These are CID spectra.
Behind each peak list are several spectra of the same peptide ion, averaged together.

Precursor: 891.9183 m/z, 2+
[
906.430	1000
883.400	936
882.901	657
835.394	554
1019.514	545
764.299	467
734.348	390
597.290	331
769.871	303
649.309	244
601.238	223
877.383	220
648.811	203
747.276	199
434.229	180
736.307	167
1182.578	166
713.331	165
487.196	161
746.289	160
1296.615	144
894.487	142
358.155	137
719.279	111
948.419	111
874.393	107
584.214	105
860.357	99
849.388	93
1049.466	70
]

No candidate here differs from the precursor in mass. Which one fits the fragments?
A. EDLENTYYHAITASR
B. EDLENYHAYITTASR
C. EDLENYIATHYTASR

C = EDLENYIATHYTASR.

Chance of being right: 99%
Peaks accounted for:
y4 434.229
y5 597.290
y6 734.348
y7 835.394
y8 906.430
y9 1019.514
y10 1182.578
y11 1296.615
y11²⁺ 648.811
y12²⁺ 713.331
y13²⁺ 769.871
b3 358.155
b4 487.196
b5 601.238
b6 764.299
b7 877.383
b8 948.419
b9 1049.466
b5-NH3 584.214
b6-H2O 746.289
b6-NH3 747.276
b7-NH3 860.357
a6 736.307
a7 849.388
prec-H2O²⁺ 882.901
prec-NH3²⁺ 883.400
y11²⁺ 13C 649.309